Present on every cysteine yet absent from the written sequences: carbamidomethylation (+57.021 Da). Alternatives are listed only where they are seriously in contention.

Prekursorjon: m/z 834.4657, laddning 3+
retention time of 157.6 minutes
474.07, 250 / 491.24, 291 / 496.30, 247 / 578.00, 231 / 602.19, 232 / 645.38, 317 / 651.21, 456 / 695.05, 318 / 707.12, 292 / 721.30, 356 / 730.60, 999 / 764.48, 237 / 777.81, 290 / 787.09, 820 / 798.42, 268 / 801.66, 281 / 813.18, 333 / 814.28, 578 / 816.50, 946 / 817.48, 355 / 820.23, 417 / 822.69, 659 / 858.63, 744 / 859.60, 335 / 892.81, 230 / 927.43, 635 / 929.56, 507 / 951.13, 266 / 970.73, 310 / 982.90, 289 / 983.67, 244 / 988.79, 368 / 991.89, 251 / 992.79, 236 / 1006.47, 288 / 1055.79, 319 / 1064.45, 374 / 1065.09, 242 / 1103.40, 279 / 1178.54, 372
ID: (carb)-GNYLASPPLVVAYALAGTVNINLK
Match confidence: 0.35
Could also be: something unlisted, 0.65
Observed mass: 2500.375 Da
What each peak is: 801.66 y(7) | 858.63 y(8) | 929.56 y(9) | 927.43 y(18)²⁺ | 970.73 y(19)²⁺ | 1006.47 y(20)²⁺ | 491.24 b(4) | 578.00 b(11)²⁺ | 695.05 b(13)²⁺ | 730.60 b(14)²⁺ | 787.09 b(15)²⁺ | 822.69 b(16)²⁺ | 951.13 b(19)²⁺ | 1064.45 b(21)²⁺ | 1178.54 b(23)²⁺ | 764.48 y(15)-H2O²⁺ | 892.81 b(18)-H2O²⁺ | 1055.79 b(10) or b(21)-H2O²⁺ | 859.60 y(8) M+1

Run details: In terms of species, the sample is from Bacillus subtilis subsp. subtilis str. 168. Sample conditions: strain: 168 trp+; material: cells; extract: Lys-C digest; method: LTQ Orbitrap Elite, CID. Fragmentation by CID. Low-resolution MS/MS; allow 0.5 m/z on fragment masses.